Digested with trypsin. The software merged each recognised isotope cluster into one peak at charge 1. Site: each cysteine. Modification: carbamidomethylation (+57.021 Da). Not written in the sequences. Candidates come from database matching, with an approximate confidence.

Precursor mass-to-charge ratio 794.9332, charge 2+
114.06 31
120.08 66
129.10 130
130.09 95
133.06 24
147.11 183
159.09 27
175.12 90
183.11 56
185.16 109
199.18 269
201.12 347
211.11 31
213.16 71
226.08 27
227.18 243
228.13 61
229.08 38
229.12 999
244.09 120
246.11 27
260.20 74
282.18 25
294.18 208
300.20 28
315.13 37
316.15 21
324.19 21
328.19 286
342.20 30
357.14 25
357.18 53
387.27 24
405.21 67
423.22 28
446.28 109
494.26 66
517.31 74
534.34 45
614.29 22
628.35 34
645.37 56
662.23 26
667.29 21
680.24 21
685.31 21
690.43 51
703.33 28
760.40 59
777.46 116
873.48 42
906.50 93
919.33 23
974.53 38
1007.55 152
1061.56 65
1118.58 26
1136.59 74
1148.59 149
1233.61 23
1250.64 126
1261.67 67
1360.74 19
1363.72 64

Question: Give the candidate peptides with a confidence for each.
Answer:
1. VEVLSSTLDQAWLK (confidence 99%)

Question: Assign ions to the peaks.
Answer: 147.11 (y1), 260.20 (y2), 446.28 (y3), 517.31 (y4), 645.37 (y5), 760.40 (y6), 873.48 (y7), 974.53 (y8), 1061.56 (y9), 1148.59 (y10), 1261.67 (y11), 1360.74 (y12), 229.12 (b2), 328.19 (b3), 129.10 (y1-H2O), 130.09 (y1-NH3), 628.35 (y5-NH3), 211.11 (b2-H2O), 201.12 (a2), 185.16 (internal VL-CO), 213.16 (internal VL), 244.09 (internal DQ), 315.13 (internal DQA), 324.19 (internal EVL-H2O), 342.20 (internal EVL), 357.18 (internal LDQ), 159.09 (immonium W)

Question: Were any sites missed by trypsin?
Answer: Missed sites: 0.